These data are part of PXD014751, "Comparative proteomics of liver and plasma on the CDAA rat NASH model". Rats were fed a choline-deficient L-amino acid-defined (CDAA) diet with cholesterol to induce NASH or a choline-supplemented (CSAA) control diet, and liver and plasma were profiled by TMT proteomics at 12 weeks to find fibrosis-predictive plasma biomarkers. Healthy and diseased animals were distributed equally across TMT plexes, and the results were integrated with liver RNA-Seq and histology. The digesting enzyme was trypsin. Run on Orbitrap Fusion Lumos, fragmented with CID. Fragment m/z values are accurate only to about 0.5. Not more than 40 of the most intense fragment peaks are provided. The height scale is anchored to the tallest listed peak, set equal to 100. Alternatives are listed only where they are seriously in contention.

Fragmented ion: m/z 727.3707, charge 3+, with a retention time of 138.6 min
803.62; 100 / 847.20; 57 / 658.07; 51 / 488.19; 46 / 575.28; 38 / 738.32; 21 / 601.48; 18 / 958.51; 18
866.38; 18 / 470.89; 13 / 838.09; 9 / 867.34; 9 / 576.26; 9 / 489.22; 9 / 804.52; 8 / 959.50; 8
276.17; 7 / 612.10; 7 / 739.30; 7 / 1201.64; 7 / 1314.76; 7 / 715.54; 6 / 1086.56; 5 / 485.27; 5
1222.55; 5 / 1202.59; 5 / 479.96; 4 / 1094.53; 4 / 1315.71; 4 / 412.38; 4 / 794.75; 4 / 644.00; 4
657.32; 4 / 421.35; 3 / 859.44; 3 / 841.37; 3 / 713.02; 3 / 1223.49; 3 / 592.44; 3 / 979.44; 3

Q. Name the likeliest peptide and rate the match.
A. {"(tmt)-AAIGDTTVQDIQYSPDTR": 0.99}

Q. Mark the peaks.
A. [(276.17, "y2+"), (470.89, "b8-H2O++"), (485.27, "b3+"), (488.19, "y4+"), (489.22, "y4+ isotope"), (575.28, "y5+"), (576.26, "y5+ isotope"), (592.44, "b10-H2O++"), (601.48, "b10++"), (657.32, "b5+"), (658.07, "b11++"), (713.02, "b12-H2O++"), (738.32, "y6+"), (739.30, "y6+ isotope"), (803.62, "b13++"), (838.09, "b14-H2O++"), (841.37, "b7-H2O+"), (847.20, "b14++"), (859.44, "b7+"), (866.38, "y7+"), (867.34, "y7+ isotope"), (958.51, "b8+"), (959.50, "b8+ isotope"), (979.44, "y8+"), (1086.56, "b9+"), (1094.53, "y9+"), (1201.64, "b10+"), (1202.59, "b10+ isotope"), (1222.55, "y10+"), (1223.49, "y10+ isotope"), (1314.76, "b11+"), (1315.71, "b11+ isotope")]

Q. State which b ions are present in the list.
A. b3, b5, b7, b8, b9, b10, b11, b13 and b14.

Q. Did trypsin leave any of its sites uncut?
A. None present.

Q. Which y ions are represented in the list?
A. y2, y4, y5, y6, y7, y8, y9 and y10.

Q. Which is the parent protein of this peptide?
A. Phenazine biosynthesis-like domain-containing protein (Pbld, Q68G31), residues 142 to 159; number of other genes with the same peptide: 1.